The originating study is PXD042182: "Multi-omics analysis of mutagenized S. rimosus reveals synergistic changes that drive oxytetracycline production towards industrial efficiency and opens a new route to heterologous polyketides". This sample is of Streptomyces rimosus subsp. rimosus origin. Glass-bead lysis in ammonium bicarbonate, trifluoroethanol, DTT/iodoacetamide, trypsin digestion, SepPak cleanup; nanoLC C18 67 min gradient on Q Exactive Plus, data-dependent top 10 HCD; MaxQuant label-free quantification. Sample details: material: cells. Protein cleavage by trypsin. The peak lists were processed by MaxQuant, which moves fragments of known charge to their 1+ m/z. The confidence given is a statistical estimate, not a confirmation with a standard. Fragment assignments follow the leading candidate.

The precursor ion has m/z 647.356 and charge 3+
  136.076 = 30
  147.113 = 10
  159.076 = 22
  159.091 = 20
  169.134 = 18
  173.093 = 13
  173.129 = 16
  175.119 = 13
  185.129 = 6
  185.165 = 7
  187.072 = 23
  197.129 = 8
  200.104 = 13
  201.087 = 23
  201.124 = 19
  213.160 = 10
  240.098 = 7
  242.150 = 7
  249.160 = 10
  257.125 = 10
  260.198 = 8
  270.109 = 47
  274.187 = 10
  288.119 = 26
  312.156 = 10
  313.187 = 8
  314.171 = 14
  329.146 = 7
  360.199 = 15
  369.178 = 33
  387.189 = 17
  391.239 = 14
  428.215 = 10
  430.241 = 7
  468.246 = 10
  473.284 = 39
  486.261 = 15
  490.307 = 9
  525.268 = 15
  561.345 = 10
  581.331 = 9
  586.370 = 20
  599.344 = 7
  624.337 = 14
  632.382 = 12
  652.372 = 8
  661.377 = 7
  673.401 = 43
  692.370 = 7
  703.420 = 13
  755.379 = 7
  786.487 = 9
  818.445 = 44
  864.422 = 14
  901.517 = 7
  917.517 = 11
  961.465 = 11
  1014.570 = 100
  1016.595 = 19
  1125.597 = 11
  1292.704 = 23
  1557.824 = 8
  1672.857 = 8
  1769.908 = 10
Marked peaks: y(1) (147.113), y(2) (260.198), y(3) (391.239), y(4) (490.307), y(5) (561.345), y(6) (632.382), y(7) (703.420), y(8) (818.445), y(9) (917.517), y(10) (1014.570), b(2) (187.072), b(3) (288.119), b(4) (387.189), b(5) (486.261), b(6) (599.344), y(4)-NH3 (473.284), y(11)-NH3 (1125.597), b(3)-H2O (270.109), b(4)-H2O (369.178), b(5)-H2O (468.246), b(6)-H2O (581.331), b(7)-H2O (652.372), a(2) (159.076), internal PV-CO (169.134), internal AT (173.093), internal TV-CO (173.129), internal LA (185.129), internal VL-CO (185.165), internal PV (197.129), internal AQ (200.104), internal TV (201.124), internal VL (213.160), internal AAV (242.150), internal QQ (257.125), internal PVD (312.156), internal LAQ (313.187), internal DAAA (329.146), internal PVDAAA (525.268)
Leading candidate: DATVVLAQQPVDAAAVMLK
Assignment confidence: almost certain, 99%
Molecular formula: C85H146N22O27S | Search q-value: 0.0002 | Source protein: tetrahydrofolate synthase (fgs, A0ABY3Z699) | Organism: Streptomyces rimosus | Residues the ladder does not order: D1-A2, A7-Q9